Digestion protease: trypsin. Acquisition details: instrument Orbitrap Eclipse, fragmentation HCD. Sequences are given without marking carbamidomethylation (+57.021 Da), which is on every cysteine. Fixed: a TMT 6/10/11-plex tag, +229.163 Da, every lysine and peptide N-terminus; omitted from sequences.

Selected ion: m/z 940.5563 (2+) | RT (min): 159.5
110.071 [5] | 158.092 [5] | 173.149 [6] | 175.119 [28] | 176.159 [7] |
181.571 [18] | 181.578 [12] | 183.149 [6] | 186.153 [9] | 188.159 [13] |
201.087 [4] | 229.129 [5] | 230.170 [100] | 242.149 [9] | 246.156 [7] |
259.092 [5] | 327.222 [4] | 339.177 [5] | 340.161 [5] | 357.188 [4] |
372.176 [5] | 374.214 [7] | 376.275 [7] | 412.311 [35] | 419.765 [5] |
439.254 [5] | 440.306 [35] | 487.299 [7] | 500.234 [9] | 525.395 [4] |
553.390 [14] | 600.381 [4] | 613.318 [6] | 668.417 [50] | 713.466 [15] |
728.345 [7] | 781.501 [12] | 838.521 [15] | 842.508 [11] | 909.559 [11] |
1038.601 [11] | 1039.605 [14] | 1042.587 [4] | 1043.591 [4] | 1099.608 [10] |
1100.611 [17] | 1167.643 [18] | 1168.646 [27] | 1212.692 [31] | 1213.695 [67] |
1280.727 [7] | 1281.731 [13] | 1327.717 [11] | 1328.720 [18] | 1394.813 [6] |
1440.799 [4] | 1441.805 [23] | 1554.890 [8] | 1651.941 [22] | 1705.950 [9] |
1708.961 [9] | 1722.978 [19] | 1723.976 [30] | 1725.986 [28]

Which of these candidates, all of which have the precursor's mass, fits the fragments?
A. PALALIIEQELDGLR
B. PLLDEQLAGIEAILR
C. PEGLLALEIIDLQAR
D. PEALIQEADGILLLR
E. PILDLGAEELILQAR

Choice E (PILDLGAEELILQAR). Ion matches (b and y): 2 for A, 10 for B, 5 for C, 2 for D and 22 for E.

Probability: 0.99
Peak identities: 158.092 y1-NH3 | 175.119 y1 | 229.129 y2-NH3 | 230.170 tag ion | 242.149 int(LGA) | 246.156 y2 | 327.222 b1 | 357.188 y3-NH3 | 372.176 int(EEL) | 374.214 y3 | 412.311 a2 | 440.306 b2 | 487.299 y4 | 525.395 a3 | 553.390 b3 | 600.381 y5 | 668.417 b4 | 713.466 y6 | 781.501 b5 | 838.521 b6 | 842.508 y7 | 909.559 b7 | 1038.601 b8 | 1039.605 b8 isotope | 1042.587 y9 | 1043.591 y9 isotope | 1099.608 y10 | 1167.643 b9 | 1212.692 y11 | 1280.727 b10 | 1327.717 y12 | 1440.799 y13